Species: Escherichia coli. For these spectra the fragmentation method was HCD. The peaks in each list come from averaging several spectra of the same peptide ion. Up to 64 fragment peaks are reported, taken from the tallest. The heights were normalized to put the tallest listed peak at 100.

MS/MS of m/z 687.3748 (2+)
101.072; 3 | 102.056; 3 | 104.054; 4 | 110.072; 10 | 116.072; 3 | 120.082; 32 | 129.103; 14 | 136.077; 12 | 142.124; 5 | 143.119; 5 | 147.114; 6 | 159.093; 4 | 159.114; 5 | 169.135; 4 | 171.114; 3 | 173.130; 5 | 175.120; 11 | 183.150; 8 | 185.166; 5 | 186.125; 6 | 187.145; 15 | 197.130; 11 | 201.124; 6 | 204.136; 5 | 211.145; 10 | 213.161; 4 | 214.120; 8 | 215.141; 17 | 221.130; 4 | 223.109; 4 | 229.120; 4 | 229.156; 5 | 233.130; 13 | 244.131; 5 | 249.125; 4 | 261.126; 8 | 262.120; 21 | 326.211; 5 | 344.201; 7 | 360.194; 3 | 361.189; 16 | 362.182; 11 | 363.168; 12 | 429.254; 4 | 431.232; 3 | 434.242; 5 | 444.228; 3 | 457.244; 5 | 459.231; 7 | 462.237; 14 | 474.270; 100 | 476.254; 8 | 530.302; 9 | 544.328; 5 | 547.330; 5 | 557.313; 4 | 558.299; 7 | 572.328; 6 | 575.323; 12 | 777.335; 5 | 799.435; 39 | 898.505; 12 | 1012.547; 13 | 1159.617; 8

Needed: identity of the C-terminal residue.
R, arginine.

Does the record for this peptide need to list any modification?
No, none to report.

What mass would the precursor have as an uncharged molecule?
From (m/z − 1.00728) × 2 we get 1372.735 Da.

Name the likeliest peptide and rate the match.
ITFNVIPDPTTR
How sure: 99%

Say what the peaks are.
175.12 [y1], 474.27 [y4], 799.44 [y7], 898.51 [y8], 1012.55 [y9], 1159.62 [y10], 215.14 [b2], 476.25 [b4], 575.32 [b5], 360.19 [y3-NH3], 457.24 [y4-NH3], 197.13 [b2-H2O], 344.20 [b3-H2O], 459.23 [b4-NH3], 557.31 [b5-H2O], 558.30 [b5-NH3], 187.15 [a2], 547.33 [a5], 183.15 [IP-CO internal], 185.17 [VI-CO internal], 186.13 [NV-CO internal], 211.15 [IP internal], 213.16 [VI internal], 214.12 [NV internal], 221.13 [TF-CO internal], 249.13 [TF internal], 262.12 [FN internal], 361.19 [FNV internal], 363.17 [TFN internal], 462.24 [TFNV internal], 120.08 [imm(F)]

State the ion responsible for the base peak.
m/z 474.270: y4, the last 4 residues (PTTR), charge 1+.

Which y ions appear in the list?
y1, y4, y7, y8, y9 and y10.